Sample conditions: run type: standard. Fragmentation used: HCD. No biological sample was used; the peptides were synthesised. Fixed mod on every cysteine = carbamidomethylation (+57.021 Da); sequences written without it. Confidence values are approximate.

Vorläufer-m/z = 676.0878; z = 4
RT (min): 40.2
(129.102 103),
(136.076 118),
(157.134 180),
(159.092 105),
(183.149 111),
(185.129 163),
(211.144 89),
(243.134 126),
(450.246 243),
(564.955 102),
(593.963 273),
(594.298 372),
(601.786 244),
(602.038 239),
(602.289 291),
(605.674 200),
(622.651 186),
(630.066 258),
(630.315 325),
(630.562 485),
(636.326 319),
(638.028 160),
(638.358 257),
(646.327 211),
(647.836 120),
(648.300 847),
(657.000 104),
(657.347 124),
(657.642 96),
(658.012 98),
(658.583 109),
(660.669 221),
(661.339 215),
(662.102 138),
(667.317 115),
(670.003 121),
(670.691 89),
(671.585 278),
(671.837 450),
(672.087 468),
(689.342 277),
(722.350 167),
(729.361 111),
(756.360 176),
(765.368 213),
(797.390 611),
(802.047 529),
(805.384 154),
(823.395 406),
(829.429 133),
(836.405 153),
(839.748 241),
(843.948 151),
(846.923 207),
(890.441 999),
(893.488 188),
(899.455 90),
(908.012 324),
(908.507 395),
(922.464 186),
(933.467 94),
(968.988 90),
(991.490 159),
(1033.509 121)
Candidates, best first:
* ALIHDGDTVSVHRPGFYAEWFQR: 0.99
Molecular formula: C124H177N35O34
Explained intensity: 62%
Neutral mass: 2700.322 Da
Residues the ladder does not order: A1-L2, D5-D7, H12-P14, G15-Y17, F21-R23
Peak identities: 890.441: y14^2; 797.390: y12^2; 802.047: y20^3; 672.087: prec-NH3^4 M+1; 671.837: prec-NH3^4; 823.395: b8; 594.298: y14^3 M+1; 636.326: y4; 602.289: y9^2; 671.585: prec-H2O^4; 689.342: b19^3; 593.963: y14^3; 601.786: y20^4; 450.246: y3; 839.748: y21^3; 602.038: y20^4 M+1; 660.669: y16^3; 765.368: y5; 646.327: b18^3; 846.923: y13^2; 922.464: b9; 622.651: b17^3; 157.134: a2; 756.360: y19^3; 722.350: b7; 185.129: b2; 991.490: b10-H2O; 805.384: b8-H2O; 836.405: y6; 1033.509: b19^2; 136.076: immonium Y; 159.092: immonium W; 564.955: y13^3; 933.467: b17^2; 968.988: b18^2